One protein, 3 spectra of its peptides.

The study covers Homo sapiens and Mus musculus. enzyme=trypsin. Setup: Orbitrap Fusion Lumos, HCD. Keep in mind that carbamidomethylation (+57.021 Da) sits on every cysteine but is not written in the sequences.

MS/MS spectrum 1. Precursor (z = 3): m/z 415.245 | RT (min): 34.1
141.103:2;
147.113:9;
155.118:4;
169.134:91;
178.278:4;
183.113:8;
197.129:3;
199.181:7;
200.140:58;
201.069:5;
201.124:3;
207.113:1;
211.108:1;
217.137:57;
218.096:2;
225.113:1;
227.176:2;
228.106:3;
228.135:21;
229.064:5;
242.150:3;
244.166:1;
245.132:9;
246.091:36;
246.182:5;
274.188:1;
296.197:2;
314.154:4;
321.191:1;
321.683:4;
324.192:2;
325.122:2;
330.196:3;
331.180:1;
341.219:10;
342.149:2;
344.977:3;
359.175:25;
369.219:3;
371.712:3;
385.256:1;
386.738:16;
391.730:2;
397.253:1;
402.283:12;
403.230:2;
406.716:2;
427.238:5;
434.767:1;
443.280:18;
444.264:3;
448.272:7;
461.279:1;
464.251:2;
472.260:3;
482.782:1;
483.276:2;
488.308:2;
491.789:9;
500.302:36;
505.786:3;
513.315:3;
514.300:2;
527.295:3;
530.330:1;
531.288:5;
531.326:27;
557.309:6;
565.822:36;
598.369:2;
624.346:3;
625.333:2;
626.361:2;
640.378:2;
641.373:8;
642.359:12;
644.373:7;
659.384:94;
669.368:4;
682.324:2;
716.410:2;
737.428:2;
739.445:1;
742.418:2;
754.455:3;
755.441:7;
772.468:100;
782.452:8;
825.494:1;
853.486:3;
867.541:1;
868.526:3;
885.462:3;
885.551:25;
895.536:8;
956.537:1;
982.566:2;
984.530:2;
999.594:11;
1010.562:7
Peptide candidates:
#1 LMNLLQERVK, probability 0.99
Fragment ions: 772.47 (y6+); 659.38 (y5+); 200.14 (NL-CO internal); 217.14 (a2+); 246.09 (MN internal); 565.82 (y9++); 500.30 (y8++); 531.33 (y4+); 885.55 (y7+); 359.18 (b3+); 228.14 (NL internal); 443.28 (y7++); 386.74 (y6++); 642.36 (y5-NH3+); 402.28 (y3+); 999.59 (y8+); 341.22 (NLL internal); 147.11 (y1+); 245.13 (b2+); 491.79 (y8-NH3++); 641.37 (y5-H2O+); 199.18 (LL-CO internal); 755.44 (y6-NH3+); 557.31 (y9-NH3++); 246.18 (y2+); 321.68 (y5-NH3++); 330.20 (y5++); 527.30 (LQER internal); 513.32 (y4-H2O+); 444.26 (a4+); 472.26 (b4+); 242.15 (LQ internal); 868.53 (y7-NH3+); 754.46 (y6-H2O+); 982.57 (y8-NH3+); 227.18 (LL internal); 514.30 (y4-NH3+); 342.15 (b3-NH3+); 218.10 (MN-CO internal); 385.26 (y3-NH3+); 331.18 (a3+); 434.77 (y7-NH3++); 321.19 (y5-H2O++); 867.54 (y7-H2O+)

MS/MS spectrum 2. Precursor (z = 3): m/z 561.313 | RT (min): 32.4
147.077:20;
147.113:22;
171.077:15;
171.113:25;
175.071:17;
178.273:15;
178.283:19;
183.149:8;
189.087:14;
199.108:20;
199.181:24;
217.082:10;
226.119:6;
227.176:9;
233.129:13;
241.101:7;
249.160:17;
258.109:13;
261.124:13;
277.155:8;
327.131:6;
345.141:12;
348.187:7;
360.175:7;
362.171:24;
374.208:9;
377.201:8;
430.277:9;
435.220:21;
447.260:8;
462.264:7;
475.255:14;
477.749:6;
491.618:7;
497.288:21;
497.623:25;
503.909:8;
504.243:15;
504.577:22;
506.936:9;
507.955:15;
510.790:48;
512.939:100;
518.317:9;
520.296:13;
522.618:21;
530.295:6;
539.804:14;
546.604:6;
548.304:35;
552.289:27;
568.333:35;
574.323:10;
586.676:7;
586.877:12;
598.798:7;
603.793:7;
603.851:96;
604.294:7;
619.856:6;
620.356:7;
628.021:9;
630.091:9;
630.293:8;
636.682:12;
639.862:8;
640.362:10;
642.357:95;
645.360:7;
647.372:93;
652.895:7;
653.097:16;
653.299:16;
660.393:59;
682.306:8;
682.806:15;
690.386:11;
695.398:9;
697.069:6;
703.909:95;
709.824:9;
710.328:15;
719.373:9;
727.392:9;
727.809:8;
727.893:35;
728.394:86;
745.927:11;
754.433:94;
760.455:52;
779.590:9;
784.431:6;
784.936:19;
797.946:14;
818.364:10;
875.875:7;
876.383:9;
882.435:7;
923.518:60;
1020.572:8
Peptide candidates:
#1 SSTSLAFESRLSRLK, probability 0.99
Fragment ions: 603.85 (y10++); 703.91 (y12++); 754.43 (y13++); 660.39 (y11++); 568.33 (y9++); 147.11 (y1+); 147.08 (a2+); 175.07 (b2+); 797.95 (y14++); 258.11 (b3-H2O+); 345.14 (b4-H2O+); 745.93 (y13-NH3++); 430.28 (y7++); 695.40 (y12-NH3++)
Another precursor seems to contribute: TPYIVLSGSGK/2 at m/z 561.32, with 199.11 (b2+); 348.19 (y4+); 362.17 (b3+); 435.22 (y5+); 475.26 (b4+); 548.30 (y6+); 574.32 (b5+); 647.37 (y7+); 760.46 (y8+); 923.52 (y9+); 1020.57 (y10+)

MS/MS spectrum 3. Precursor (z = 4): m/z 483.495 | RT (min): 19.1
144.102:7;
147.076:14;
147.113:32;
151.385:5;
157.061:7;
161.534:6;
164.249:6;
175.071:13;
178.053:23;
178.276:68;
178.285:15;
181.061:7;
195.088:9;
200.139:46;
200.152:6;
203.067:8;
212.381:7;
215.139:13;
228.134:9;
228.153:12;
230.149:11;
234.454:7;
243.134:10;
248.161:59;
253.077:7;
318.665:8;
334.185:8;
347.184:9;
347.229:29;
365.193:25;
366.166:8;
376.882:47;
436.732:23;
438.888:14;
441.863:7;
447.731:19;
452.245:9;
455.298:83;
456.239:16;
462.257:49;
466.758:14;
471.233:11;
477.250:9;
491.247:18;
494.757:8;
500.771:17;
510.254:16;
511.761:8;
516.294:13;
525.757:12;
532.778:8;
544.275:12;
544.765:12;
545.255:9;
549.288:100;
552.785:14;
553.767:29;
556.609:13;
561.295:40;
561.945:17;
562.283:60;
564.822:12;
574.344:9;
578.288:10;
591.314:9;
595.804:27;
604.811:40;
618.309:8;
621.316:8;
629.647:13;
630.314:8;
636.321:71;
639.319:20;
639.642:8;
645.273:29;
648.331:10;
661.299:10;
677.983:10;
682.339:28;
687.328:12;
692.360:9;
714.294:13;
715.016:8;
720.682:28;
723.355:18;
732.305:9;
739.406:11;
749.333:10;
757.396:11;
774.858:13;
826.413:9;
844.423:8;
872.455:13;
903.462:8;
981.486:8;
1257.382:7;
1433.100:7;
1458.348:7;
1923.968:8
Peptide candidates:
#1 NIHGNALRTSGSSSSDVTK, probability 0.99
Fragment ions: 549.29 (y5+); 636.32 (y6+); 248.16 (y2+); 462.26 (y4+); 200.14 (a2+); 561.30 (b11++); 604.81 (b12++); 147.11 (y1+); 347.23 (y3+); 595.80 (b12-H2O++); 365.19 (b3+); 639.32 (b13-H2O++); 723.36 (y7+); 561.95 (b17+++); 552.79 (b11-NH3++); 230.15 (y2-H2O+); 648.33 (b13++); 347.18 (b3-H2O+); 228.13 (b2+); 618.31 (y6-H2O+); 318.67 (y6++)

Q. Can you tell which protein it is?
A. Cytospin-B (SPECC1, Q5M775, Homo sapiens).

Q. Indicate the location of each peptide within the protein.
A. SSTSLAFESRLSRLK (37-51), NIHGNALRTSGSSSSDVTK (303-321), LMNLLQERVK (443-452).

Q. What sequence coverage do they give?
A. They account for 44 of the protein's 1068 residues (4%).